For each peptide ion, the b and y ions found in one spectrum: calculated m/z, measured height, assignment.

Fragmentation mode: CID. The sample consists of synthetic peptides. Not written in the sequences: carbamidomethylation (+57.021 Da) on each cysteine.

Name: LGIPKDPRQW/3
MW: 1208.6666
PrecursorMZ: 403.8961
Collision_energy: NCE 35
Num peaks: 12
171.113 30 b2
284.197 40 b3
293.658 20 y4²⁺
312.689 30 b6²⁺
415.219 10 y6²⁺
463.746 999 y7²⁺
503.296 20 b9²⁺
520.288 260 y8²⁺
548.799 629 y9²⁺
586.310 90 y4
624.372 10 b6
701.337 10 y5

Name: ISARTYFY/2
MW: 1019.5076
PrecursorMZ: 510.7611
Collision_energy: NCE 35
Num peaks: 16
182.081 380 y1
201.123 60 b2
265.158 20 b5²⁺
329.150 410 y2
410.703 20 y6²⁺
420.224 200 b7²⁺
428.262 70 b4
454.219 20 y7²⁺
492.213 70 y3
529.309 40 b5
593.261 20 y4
692.373 490 b6
749.362 30 y5
820.399 240 y6
839.441 999 b7
907.431 150 y7

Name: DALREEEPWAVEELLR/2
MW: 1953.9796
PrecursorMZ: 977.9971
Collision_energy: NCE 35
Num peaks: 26
401.287 30 y3
456.257 20 b4
530.330 60 y4
585.299 20 b5
599.280 40 b10²⁺
648.815 10 b11²⁺
659.372 20 y5
714.342 90 b6
758.441 30 y6
777.857 10 b13²⁺
828.423 20 y13²⁺
829.478 30 y7
843.384 170 b7
884.965 40 y14²⁺
920.484 999 y15²⁺
1015.557 10 y8
1112.610 330 y9
1126.516 20 b9
1197.553 40 b10
1241.652 120 y10
1296.622 40 b11
1370.695 40 y11
1425.664 50 b12
1499.738 50 y12
1554.707 40 b13
1780.875 30 b15

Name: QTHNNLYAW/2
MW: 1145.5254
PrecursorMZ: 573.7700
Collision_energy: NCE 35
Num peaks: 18
205.097 470 y1
230.114 30 b2
276.134 470 y2
367.172 20 b3
436.206 50 b7²⁺
439.198 190 y3
459.217 40 y7²⁺
471.725 270 b8²⁺
481.215 20 b4
509.741 50 y8²⁺
552.282 280 y4
595.258 30 b5
666.325 20 y5
708.342 330 b6
780.367 20 y6
871.406 699 b7
917.426 10 y7
942.443 999 b8

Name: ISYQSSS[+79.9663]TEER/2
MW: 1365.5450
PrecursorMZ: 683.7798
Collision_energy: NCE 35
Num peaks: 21
201.123 20 b2
304.162 150 y2
364.187 30 b3
433.204 190 y3
492.245 230 b4
502.190 80 y8²⁺
534.252 210 y4
579.277 90 b5
583.722 999 y9²⁺
627.238 220 y10²⁺
666.309 240 b6
701.250 10 y5
788.282 210 y6
833.308 10 b7
875.314 450 y7
934.355 110 b8
1003.373 20 y8
1063.398 30 b9
1166.436 100 y9
1192.441 100 b10
1253.468 40 y10

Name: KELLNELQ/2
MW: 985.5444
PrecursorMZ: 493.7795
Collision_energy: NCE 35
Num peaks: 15
147.076 170 y1
242.660 20 b4²⁺
258.145 20 b2
260.160 150 y2
364.203 10 b6²⁺
371.229 160 b3
389.203 90 y3
420.745 60 b7²⁺
484.313 350 b4
503.246 110 y4
598.356 140 b5
616.330 100 y5
727.398 240 b6
729.414 70 y6
840.483 999 b7

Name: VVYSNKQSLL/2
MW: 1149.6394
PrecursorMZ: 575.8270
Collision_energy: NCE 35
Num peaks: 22
199.144 270 b2
245.186 120 y2
332.218 80 y3
346.192 20 b6²⁺
362.207 170 b3
410.222 40 b7²⁺
449.239 80 b4
453.738 160 b8²⁺
460.277 230 y4
476.759 729 y8²⁺
510.280 769 b9²⁺
526.293 240 y9²⁺
563.282 160 b5
588.372 120 y5
691.377 110 b6
702.414 150 y6
789.446 370 y7
819.436 150 b7
906.468 340 b8
952.510 999 y8
1019.552 240 b9
1051.578 10 y9

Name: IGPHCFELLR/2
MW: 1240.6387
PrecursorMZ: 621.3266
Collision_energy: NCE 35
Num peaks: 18
288.203 20 y2
401.287 110 y3
405.224 50 b4
477.729 80 b8²⁺
487.747 370 y7²⁺
530.330 70 y4
534.271 20 b9²⁺
536.274 999 y8²⁺
565.255 849 b5
677.398 210 y5
712.324 30 b6
837.429 539 y6
841.366 90 b7
954.450 70 b8
974.488 180 y7
1067.534 100 b9
1071.540 30 y8
1128.562 20 y9

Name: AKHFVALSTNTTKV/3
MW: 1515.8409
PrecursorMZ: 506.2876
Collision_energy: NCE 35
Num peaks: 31
200.139 21 b2
242.637 21 b4²⁺
246.181 31 y2
292.171 62 b5²⁺
327.690 62 b6²⁺
332.187 21 y6²⁺
347.229 41 y3
375.703 62 y7²⁺
384.232 566 b7²⁺
427.748 185 b8²⁺
432.245 51 y8²⁺
448.277 124 y4
467.764 134 y9²⁺
478.272 999 b9²⁺
484.267 72 b4
517.298 10 y10²⁺
535.293 72 b10²⁺
562.320 185 y5
583.335 103 b5
585.817 51 b11²⁺
636.341 155 b12²⁺
654.372 93 b6
659.362 31 y12²⁺
663.367 155 y6
700.388 278 b13²⁺
723.409 21 y13²⁺
750.399 330 y7
767.456 134 b7
854.488 31 b8
863.483 51 y8
934.520 41 y9

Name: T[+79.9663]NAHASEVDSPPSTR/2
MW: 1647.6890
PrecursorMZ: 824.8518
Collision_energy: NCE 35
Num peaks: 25
276.167 20 y2
460.251 50 y4
504.160 30 b4
546.703 30 b10²⁺
557.304 529 y5
575.197 90 b5
595.230 10 b11²⁺
641.805 999 y12²⁺
643.756 20 b12²⁺
644.336 899 y6
662.229 30 b6
677.323 150 y13²⁺
734.345 200 y14²⁺
737.796 20 b14²⁺
759.363 210 y7
791.272 50 b7
858.432 150 y8
890.340 80 b8
987.474 130 y9
1005.367 230 b9
1074.506 260 y10
1092.399 140 b10
1145.543 160 y11
1189.452 10 b11
1282.602 120 y12